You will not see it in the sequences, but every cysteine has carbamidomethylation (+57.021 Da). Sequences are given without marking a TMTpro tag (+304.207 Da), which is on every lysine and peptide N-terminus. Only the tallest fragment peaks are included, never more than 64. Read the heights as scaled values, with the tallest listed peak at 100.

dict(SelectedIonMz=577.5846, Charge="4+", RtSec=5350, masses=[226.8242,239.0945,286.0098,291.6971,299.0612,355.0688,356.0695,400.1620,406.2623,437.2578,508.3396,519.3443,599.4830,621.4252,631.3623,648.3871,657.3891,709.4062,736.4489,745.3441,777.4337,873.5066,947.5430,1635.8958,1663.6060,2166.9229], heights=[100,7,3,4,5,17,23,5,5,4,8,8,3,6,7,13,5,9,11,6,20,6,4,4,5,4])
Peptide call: TLEELGVGALFHDIGK
Confidence in the match: very high, 99%
Modifications: only the fixed ones | Theoretical neutral mass: 2306.3131 Da | Precursor error: -1.7 ppm | Bonds covered: 10 of 15 | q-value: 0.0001 | Precursor neutral mass: 2306.309 Da | Residues the ladder does not order: G6-V7, G8-F11, G15-K16
Assigned peaks: 400.1620 int FHD; 406.2623 b1; 437.2578 y5^2; 508.3396 y2; 519.3443 b2; 621.4252 y3; 631.3623 y9^2; 648.3871 b3; 709.4062 y11^2; 736.4489 y4; 777.4337 b4; 873.5066 y5

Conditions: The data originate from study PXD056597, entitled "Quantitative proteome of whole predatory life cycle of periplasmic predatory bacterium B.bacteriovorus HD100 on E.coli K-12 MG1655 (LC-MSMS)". Sample species: Bdellovibrio bacteriovorus HD100. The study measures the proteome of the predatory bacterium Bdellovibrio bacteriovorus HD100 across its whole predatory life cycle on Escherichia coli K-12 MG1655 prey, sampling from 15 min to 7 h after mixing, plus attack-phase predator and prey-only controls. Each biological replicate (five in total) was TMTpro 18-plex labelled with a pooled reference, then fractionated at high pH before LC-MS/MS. Recorded for this sample: strain: HD100 and K-12 MG1655; material: cell pellet; genotype: wild type; medium: Ca/HEPES buffer. Digested with trypsin. The peptides were measured on Orbitrap Fusion Lumos.